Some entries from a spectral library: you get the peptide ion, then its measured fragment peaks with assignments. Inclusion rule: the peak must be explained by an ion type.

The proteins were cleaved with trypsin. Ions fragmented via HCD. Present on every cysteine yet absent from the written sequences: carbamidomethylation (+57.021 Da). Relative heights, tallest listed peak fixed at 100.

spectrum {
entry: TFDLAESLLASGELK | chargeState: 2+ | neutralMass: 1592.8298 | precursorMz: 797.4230
| m/z | Abundance % | ion |
| ----- | ----- | ----- |
| 147.113 | 10 | y1 |
| 157.133 | 2 | internal LA-28 |
| 173.092 | 3 | internal AE-28 |
| 185.129 | 4 | internal LA |
| 201.087 | 4 | internal AE |
| 201.123 | 13 | internal SL |
| 215.139 | 4 | internal EL-28 |
| 221.128 | 78 | a2 |
| 229.118 | 9 | internal DL |
| 243.134 | 9 | internal EL |
| 249.124 | 31 | b2 |
| 260.197 | 13 | y2 |
| 263.102 | 11 | internal FD |
| 274.102 | 4 | internal SGE |
| 300.156 | 9 | internal DLA |
| 346.141 | 8 | b3-18 |
| 364.150 | 100 | b3 |
| 376.189 | 4 | internal FDL |
| 387.186 | 3 | internal SGEL |
| 446.262 | 16 | y4 |
| 449.240 | 8 | a4 |
| 459.224 | 4 | b4-18 |
| 477.238 | 3 | b4 |
| 530.261 | 3 | b5-18 |
| 533.293 | 38 | y5 |
| 548.275 | 3 | b5 |
| 604.330 | 44 | y6 |
| 717.416 | 30 | y7 |
| 830.498 | 22 | y8 |
| 917.530 | 47 | y9 |
| 1028.562 | 4 | y10-18 |
| 1029.542 | 3 | y10-17 |
| 1046.573 | 44 | y10 |
| 1117.608 | 64 | y11 |
| 1230.699 | 15 | y12 |
| 1345.722 | 27 | y13 |
}
Posterior probability: 99%

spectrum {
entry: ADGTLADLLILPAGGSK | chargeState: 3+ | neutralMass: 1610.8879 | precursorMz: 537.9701
| m/z | Abundance % | ion |
| ----- | ----- | ----- |
| 141.102 | 3 | internal PA-28 |
| 147.113 | 2 | y1 |
| 159.076 | 5 | a2 |
| 169.097 | 2 | internal PA |
| 187.071 | 6 | b2 |
| 199.181 | 7 | internal LL-28 |
| 226.119 | 2 | internal PAG |
| 227.175 | 6 | internal LL |
| 229.118 | 2 | internal DL |
| 234.144 | 2 | y2 |
| 258.643 | 14 | y6^2 |
| 283.140 | 4 | internal PAGG |
| 291.166 | 4 | y3 |
| 300.155 | 9 | internal LAD |
| 327.130 | 4 | b4-18 |
| 330.177 | 1 | y4-18 |
| 342.204 | 2 | internal DLL |
| 348.188 | 19 | y4 |
| 370.172 | 8 | internal PAGGS |
| 413.240 | 5 | internal LADL |
| 419.225 | 13 | y5 |
| 430.231 | 1 | a5 |
| 440.215 | 6 | b5-18 |
| 458.226 | 6 | b5 |
| 498.264 | 6 | y6-18 |
| 511.248 | 2 | b6-18 |
| 516.277 | 100 | y6 |
| 529.263 | 2 | b6 |
| 626.277 | 7 | b7-18 |
| 629.360 | 36 | y7 |
| 644.289 | 7 | b7 |
| 739.363 | 10 | b8-18 |
| 742.444 | 21 | y8 |
| 757.369 | 9 | b8 |
| 852.447 | 9 | b9-18 |
| 855.531 | 5 | y9 |
| 870.457 | 7 | b9 |
}
Posterior probability: 99%